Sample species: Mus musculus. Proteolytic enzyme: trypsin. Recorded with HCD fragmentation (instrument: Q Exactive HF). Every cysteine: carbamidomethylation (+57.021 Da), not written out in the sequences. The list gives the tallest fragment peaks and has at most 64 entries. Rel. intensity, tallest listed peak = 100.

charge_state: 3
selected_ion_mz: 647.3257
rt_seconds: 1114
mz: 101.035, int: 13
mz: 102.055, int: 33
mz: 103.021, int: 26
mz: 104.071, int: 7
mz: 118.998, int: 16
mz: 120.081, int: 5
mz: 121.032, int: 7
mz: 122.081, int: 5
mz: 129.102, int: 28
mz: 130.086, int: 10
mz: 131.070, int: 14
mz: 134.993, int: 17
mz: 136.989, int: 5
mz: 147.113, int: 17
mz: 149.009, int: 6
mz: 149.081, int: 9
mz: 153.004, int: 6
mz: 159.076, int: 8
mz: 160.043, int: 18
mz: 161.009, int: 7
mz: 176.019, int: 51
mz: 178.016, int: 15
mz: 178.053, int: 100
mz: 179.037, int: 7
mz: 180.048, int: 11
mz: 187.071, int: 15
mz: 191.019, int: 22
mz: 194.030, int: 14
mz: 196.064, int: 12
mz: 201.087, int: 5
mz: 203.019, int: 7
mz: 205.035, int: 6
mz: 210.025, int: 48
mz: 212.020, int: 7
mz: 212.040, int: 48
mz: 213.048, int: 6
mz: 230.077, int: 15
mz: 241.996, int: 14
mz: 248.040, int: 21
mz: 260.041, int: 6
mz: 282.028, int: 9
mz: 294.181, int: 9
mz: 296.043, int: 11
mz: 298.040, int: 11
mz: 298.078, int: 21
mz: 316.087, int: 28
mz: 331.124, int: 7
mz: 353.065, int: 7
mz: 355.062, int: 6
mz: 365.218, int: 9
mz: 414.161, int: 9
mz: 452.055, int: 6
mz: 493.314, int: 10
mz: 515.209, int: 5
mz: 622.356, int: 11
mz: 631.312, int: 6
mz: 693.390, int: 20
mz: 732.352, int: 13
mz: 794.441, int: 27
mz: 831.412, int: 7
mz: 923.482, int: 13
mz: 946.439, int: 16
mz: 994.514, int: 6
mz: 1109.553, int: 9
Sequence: (carb)-GETTTKAVDAETAEKAFK
Probability: 85%
Lower-ranked matches: -
Modifications: carbamylation on the N-terminus
Chemical formula: C82H134N22O32
Theoretical neutral mass: 1938.9535 Da
Precursor mass error: +0.9 ppm
Matched intensity: 30%
Backbone bonds with an ion: 14 of 17
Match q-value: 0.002
Organism: Streptococcus sp.
Identified fragments: 101.035 (b1), 102.055 (immonium E), 120.081 (immonium F), 129.102 (y1-H2O), 130.086 (y1-NH3), 147.113 (y1), 230.077 (b2), 294.181 (y2), 331.124 (b3), 365.218 (y3), 414.161 (b4-H2O), 493.314 (y4), 515.209 (b5-H2O), 622.356 (y5), 693.390 (y6), 732.352 (b7), 794.441 (y7), 831.412 (b8), 923.482 (y8), 946.439 (b9), 994.514 (y9), 1109.553 (y10)